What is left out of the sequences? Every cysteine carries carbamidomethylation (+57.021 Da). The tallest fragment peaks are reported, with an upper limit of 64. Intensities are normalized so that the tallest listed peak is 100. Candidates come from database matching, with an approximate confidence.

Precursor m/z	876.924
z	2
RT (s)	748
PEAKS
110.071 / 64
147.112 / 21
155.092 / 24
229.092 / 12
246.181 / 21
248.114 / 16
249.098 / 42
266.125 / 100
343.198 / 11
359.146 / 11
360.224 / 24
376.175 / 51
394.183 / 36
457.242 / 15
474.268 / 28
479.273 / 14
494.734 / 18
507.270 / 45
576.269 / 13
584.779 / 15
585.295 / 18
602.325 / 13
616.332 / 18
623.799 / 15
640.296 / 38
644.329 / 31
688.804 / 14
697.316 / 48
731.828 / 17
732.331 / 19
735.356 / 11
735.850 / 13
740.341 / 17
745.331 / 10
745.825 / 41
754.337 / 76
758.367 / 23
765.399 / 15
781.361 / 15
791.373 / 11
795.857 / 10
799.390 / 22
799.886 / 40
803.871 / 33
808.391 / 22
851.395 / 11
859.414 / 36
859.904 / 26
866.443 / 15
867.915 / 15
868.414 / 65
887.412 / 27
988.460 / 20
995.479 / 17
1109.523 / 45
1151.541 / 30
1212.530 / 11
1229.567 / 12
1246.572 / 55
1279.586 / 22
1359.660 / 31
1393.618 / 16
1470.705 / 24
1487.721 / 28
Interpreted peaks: 147.112 (y1); 246.181 (y2); 360.224 (y3); 474.268 (y4); 602.325 (y5); 765.399 (y6); 866.443 (y7); 995.479 (y8); 1109.523 (y9); 1246.572 (y10); 623.799 (y10²⁺); 1359.660 (y11); 1487.721 (y12); 808.391 (y13²⁺); 266.125 (b2); 394.183 (b3); 507.270 (b4); 644.329 (b5); 758.367 (b6); 887.412 (b7); 988.460 (b8); 494.734 (b8²⁺); 1151.541 (b9); 576.269 (b9²⁺); 1279.586 (b10); 640.296 (b10²⁺); 1393.618 (b11); 697.316 (b11²⁺); 754.337 (b12²⁺); 803.871 (b13²⁺); 343.198 (y3-NH3); 457.242 (y4-NH3); 585.295 (y5-NH3); 1229.567 (y10-NH3); 1470.705 (y12-NH3); 735.356 (y12-H2O²⁺); 735.850 (y12-NH3²⁺); 799.390 (y13-H2O²⁺); 799.886 (y13-NH3²⁺); 248.114 (b2-H2O); 249.098 (b2-NH3); 376.175 (b3-H2O); 688.804 (b11-NH3²⁺); 745.331 (b12-H2O²⁺); 745.825 (b12-NH3²⁺); 479.273 (a4); 616.332 (a5); 859.414 (a7); 867.915 (precursor-H2O²⁺); 868.414 (precursor-NH3²⁺); 229.092 (internal-NN); 110.071 (imm H)
Best hit: HQQLHNETYQNNVK
Probability correct: 99%
Mods: none; Formula: C74H113N25O25; Explained intensity: 89%; Cleavages seen: 13 of 13; Order taken from the database: none

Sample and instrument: Conditions of this sample: run type: standard. The fragments were produced by HCD. Material: synthetic peptides.